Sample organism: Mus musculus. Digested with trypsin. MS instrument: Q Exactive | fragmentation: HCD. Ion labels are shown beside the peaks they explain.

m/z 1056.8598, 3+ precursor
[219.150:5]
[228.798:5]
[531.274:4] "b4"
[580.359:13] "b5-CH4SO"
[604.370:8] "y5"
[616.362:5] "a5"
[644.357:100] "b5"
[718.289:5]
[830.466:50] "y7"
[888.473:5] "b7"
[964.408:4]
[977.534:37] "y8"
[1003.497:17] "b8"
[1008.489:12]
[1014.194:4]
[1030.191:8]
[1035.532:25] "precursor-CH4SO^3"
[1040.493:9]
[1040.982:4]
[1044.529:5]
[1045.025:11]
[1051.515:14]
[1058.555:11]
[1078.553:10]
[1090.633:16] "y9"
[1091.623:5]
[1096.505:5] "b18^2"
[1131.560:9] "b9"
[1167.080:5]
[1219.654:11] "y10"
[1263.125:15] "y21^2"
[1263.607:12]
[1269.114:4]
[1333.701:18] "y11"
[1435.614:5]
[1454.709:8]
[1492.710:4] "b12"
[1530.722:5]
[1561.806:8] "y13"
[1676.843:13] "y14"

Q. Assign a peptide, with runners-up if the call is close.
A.
1. M(+15.99)RNIIPFDQM(+15.99)TIDDLNEIFPETKLDK | very strong, 99%